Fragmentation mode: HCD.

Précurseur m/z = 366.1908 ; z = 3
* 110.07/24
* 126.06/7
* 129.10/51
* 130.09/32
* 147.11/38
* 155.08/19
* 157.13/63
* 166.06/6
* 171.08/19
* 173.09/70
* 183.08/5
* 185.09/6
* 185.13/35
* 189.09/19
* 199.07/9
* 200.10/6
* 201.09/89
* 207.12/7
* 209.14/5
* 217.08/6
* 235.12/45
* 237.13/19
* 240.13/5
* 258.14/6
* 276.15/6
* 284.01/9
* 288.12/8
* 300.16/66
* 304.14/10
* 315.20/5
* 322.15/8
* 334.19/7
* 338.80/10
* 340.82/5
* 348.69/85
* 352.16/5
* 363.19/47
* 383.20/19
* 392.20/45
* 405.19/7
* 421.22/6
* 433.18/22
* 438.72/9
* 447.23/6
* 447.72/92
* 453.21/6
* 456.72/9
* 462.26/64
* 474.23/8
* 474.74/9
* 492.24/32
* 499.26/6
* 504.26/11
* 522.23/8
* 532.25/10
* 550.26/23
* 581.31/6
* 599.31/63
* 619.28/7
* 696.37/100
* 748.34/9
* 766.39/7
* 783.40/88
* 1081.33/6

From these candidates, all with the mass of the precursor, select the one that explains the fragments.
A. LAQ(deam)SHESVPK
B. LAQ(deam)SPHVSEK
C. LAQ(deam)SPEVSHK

Pick B, LAQ(deam)SPHVSEK. Matched b and y ions: 8 for A, 13 for B and 10 for C.

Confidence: fairly high, 90%
Peak annotations:
147.11 y1 +K
276.15 y2 +E
363.19 y3 +S
462.26 y4 +V
599.31 y5 +H
300.16 y5++
696.37 y6 +P
348.69 y6++
783.40 y7 +S
392.20 y7++
456.72 y8++ +Q(deam)
492.24 y9++ +A
185.13 b2 +LA
129.10 y1-H2O
130.09 y1-NH3
258.14 y2-H2O
173.09 y3-H2O++
581.31 y5-H2O
447.72 y8-H2O++
383.20 b4-H2O
157.13 a2
185.09 int. SP
189.09 int. Q(deam)S-CO
199.07 int. Q(deam)S-H2O
201.09 int. AQ(deam)
207.12 int. PH-CO
209.14 int. HV-CO
217.08 int. Q(deam)S
235.12 int. PH
237.13 int. HV
288.12 int. AQ(deam)S
304.14 int. SPH-H2O
322.15 int. SPH
334.19 int. PHV
421.22 int. SPHV
453.21 int. HVSE
550.26 int. PHVSE
110.07 imm(H)